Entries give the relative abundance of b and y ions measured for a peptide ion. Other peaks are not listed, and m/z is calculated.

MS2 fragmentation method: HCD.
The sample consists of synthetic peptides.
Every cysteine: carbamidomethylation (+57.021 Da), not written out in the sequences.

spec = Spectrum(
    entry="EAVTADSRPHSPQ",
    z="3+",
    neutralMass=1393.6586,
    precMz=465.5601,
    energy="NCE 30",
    peaks={
    147.076: (9, "y_1"),
    201.087: (14, "b_2"),
    244.129: (74, "y_2"),
    283.140: (3, "y_5^2"),
    300.155: (1, "b_3"),
    331.161: (19, "y_3"),
    401.203: (1, "b_4"),
    404.707: (26, "y_7^2"),
    415.704: (1, "b_8^2"),
    462.220: (13, "y_8^2"),
    468.220: (1, "y_4"),
    497.739: (37, "y_9^2"),
    548.263: (100, "y_10^2"),
    565.273: (13, "y_5"),
    576.276: (1, "b_11^2"),
    597.797: (16, "y_11^2"),
    624.802: (2, "b_12^2"),
    633.315: (2, "y_12^2"),
    721.374: (2, "y_6"),
    808.406: (7, "y_7"),
    923.433: (12, "y_8"),
    994.470: (7, "y_9"),
    1095.518: (3, "y_10")
}
)

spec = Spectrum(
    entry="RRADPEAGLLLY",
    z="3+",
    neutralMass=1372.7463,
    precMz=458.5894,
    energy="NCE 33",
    peaks={
    182.081: (47, "y_1"),
    250.140: (14, "b_4^2"),
    295.165: (10, "y_2"),
    313.210: (2, "b_2"),
    363.188: (7, "b_6^2"),
    398.707: (3, "b_7^2"),
    427.217: (48, "b_8^2"),
    483.759: (100, "b_9^2"),
    499.274: (28, "b_4"),
    540.301: (61, "b_10^2"),
    596.844: (8, "b_11^2"),
    853.427: (8, "b_8"),
    966.512: (6, "b_9"),
    1079.596: (2, "b_10")
}
)

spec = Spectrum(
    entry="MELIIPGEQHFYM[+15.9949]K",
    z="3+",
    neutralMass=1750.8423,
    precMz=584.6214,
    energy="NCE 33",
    peaks={
    147.113: (4, "y_1"),
    261.090: (54, "b_2"),
    294.148: (4, "y_2"),
    371.173: (1, "y_5^2"),
    374.174: (24, "b_3"),
    457.212: (4, "y_3"),
    487.258: (5, "b_4"),
    499.724: (1, "y_7^2"),
    528.234: (5, "y_8^2"),
    576.761: (100, "y_9^2"),
    604.280: (4, "y_4"),
    633.303: (20, "y_10^2"),
    689.845: (1, "y_11^2"),
    741.339: (4, "y_5"),
    746.387: (1, "y_12^2"),
    869.397: (2, "y_6"),
    998.440: (1, "y_7"),
    1055.462: (5, "y_8"),
    1152.514: (32, "y_9"),
    1265.598: (3, "y_10")
}
)